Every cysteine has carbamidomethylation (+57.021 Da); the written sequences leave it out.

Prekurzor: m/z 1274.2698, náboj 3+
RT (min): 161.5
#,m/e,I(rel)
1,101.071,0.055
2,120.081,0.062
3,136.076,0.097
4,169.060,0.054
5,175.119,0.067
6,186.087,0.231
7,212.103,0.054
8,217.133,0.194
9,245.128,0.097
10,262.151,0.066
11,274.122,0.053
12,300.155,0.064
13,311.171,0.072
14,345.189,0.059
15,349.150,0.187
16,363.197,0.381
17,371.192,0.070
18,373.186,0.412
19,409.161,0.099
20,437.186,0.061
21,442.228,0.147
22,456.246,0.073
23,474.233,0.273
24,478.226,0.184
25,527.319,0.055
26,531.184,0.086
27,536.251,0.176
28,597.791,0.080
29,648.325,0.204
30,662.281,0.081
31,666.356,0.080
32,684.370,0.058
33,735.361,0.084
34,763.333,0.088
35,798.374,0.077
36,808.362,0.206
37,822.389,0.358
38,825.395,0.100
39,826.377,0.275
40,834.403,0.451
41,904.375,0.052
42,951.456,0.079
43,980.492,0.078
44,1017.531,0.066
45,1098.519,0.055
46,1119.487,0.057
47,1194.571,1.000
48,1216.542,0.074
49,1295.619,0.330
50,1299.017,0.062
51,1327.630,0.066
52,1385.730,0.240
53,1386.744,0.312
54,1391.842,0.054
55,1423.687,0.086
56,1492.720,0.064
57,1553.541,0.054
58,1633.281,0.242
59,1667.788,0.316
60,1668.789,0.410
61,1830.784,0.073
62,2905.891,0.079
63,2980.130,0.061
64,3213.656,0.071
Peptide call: GQYYGGSLPNVNQIGSGTMDLPFQTPFQSSGLDTSR selected as M+1 [75%]; GQYYGGSLPNVN[+0.9840]QIGSGTMDLPFQTPFQSSGLDTSR [5%]; GQYYGGSLPN[+0.9840]VNQIGSGTMDLPFQTPFQSSGLDTSR [5%]
Protein match: CREB-regulated transcription coactivator 1 (CRTC1, Q6UUV9)
Residues: 58-93
Species: Homo sapiens
Annotated peaks, taking the likeliest candidate: 101.071: immonium Q, 120.081: immonium F, 136.076: immonium Y, 169.060: b2-NH3, 175.119: y1, 186.087: b2, 212.103: internal-PN, 217.133: internal-PF-CO, 245.128: internal-PF, 262.151: y2, 311.171: internal-PNV, 345.189: y3-H2O, 349.150: b3, 363.197: y3, 373.186: internal-PFQ, 474.233: internal-PFQT, 478.226: y4, 597.791: y11++, 648.325: y6, 666.356: internal-PNVNQI, 735.361: y7, 798.374: a8, 808.362: b8-H2O, 822.389: y8, 825.395: y15-H2O++, 826.377: b8, 834.403: y15++, 1194.571: y11, 1295.619: y12, 1423.687: y13, 1667.788: y15, 1668.789: y15 iso1

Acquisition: Sample: Homo sapiens. Experimental condition: method: strong cation exchange fractionation; extract: strong cation exchange peptide fraction; fraction: SCX fraction 5. The proteins had been digested by trypsin. Tandem mass spectra were obtained by HCD.